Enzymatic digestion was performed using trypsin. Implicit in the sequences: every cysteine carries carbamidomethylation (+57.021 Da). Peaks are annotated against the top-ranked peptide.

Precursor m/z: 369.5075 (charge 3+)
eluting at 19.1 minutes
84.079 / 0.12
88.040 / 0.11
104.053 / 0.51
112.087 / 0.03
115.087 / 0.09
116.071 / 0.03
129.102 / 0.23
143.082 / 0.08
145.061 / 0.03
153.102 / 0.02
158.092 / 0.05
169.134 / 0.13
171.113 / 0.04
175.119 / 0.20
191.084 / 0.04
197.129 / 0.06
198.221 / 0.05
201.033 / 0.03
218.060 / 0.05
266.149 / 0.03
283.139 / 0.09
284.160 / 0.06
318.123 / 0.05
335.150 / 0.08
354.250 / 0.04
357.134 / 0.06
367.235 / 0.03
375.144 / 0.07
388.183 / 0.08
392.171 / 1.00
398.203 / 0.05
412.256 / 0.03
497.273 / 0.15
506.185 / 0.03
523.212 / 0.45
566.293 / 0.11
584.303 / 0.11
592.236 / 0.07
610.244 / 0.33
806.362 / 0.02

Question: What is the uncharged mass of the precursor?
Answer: 1105.501 Da, calculated as (m/z − 1.00728) × 3.

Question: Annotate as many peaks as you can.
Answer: 175.119 (y1 +R), 335.150 (y2 +C), 392.171 (y3 +G), 523.212 (y4 +M), 610.244 (y5 +S), 806.362 (y7 +PV), 398.203 (b4), 497.273 (b5 +V), 584.303 (b6 +S), 158.092 (y1-17), 318.123 (y2-17), 375.144 (y3-17), 506.185 (y4-17), 592.236 (y5-18), 283.139 (b3-18), 566.293 (b6-18), 88.040 (a1), 145.061 (a2), 169.134 (int. PV-28), 197.129 (int. PV), 218.060 (int. GC), 266.149 (int. PVS-18), 284.160 (int. PVS), 412.256 (int. KPVS), 104.053 (imm(M)), 112.087 (imm(R-17))

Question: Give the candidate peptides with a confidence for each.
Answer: DGKPVSMGCR
Confidence in the match: 0.99

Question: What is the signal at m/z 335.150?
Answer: m/z: 335.150 | Ion: y2 | Description: the last 2 residues (CR), charge 1+

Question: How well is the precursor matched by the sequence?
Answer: We calculate m/z 369.5076, so the error is -0.2 ppm.

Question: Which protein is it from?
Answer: Kettin/titin-related protein (A0A5K4F288), residues 596 to 605 (other genes whose proteins hold it: 1).